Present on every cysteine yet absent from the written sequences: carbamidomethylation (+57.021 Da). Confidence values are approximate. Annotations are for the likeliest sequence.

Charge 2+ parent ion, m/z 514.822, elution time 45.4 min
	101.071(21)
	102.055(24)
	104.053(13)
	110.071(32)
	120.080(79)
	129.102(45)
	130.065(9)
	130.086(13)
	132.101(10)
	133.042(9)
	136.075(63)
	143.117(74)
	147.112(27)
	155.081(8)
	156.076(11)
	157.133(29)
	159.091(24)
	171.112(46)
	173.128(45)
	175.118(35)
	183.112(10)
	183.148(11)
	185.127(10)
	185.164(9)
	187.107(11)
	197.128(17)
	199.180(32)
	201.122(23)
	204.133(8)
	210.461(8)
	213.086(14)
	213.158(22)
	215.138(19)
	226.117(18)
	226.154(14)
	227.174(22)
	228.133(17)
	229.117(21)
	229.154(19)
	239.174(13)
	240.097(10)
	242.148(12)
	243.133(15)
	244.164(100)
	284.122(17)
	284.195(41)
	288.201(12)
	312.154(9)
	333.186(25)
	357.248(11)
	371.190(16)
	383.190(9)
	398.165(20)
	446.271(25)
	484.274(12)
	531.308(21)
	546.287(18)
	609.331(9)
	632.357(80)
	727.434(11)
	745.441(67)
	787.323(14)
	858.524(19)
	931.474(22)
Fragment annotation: y1-H2O = 129.102, y1-NH3 = 130.086, a2 = 143.117, y1 = 147.112, b2 = 171.112, y2-H2O = 226.154, y2 = 244.164, b3 = 284.195, y3 = 357.248, y5 = 531.308, y6 = 632.357, y7-H2O = 727.434, y7 = 745.441, y8 = 858.524
Proposed sequence: GLILTSSLPK (0.99)
Modified residues: none; Monoisotopic mass: 1027.6277 Da; Explained intensity: 37%; Backbone bonds with an ion: 7 of 9; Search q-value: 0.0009; From protein: Enoyl-CoA delta isomerase 1, mitochondrial (LOC116291457, A0A6P8HPA0); Order taken from the database: G1-L2

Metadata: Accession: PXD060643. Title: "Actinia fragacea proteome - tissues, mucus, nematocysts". The sample was sourced from Actinia fragacea. Protein digestion was performed with trypsin. Acquisition was done on Q Exactive HF.